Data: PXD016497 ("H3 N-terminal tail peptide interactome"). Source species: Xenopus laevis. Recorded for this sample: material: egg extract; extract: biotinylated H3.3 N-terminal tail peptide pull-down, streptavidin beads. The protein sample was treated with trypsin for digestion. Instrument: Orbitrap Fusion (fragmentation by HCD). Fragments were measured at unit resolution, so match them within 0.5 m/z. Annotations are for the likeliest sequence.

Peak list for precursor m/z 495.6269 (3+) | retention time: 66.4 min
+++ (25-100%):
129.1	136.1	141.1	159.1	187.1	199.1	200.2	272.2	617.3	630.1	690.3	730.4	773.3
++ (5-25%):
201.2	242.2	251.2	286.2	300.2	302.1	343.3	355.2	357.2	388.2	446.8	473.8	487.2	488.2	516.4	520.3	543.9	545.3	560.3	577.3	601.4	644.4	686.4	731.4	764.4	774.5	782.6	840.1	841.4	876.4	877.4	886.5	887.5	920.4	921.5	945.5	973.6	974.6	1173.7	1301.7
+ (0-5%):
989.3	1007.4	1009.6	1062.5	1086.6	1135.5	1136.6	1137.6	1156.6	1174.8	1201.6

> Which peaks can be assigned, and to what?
{"129.1": "y1-H2O", "199.1": "a2", "200.2": "b4++", "300.2": "b6++", "357.2": "b7++ or y9-H2O+++", "487.2": "y8++", "543.9": "y9++", "545.3": "y4", "601.4": "y10++", "630.1": "y11++", "644.4": "y5", "686.4": "y12++", "773.3": "y6", "774.5": "y6 isotope", "841.4": "b8", "886.5": "y7", "973.6": "y8", "974.6": "y8 isotope", "1086.6": "y9", "1201.6": "y10"}

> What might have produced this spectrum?
* ILGDLSLEVLREK - confident, 99%

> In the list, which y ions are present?
y4, y5, y6, y7, y8, y9, y10, y11 and y12.

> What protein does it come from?
Elongator complex protein 5 (LOC108703581, A0A8J0U269), residues 212 to 224.

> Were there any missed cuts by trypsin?
The count is 1, after R11.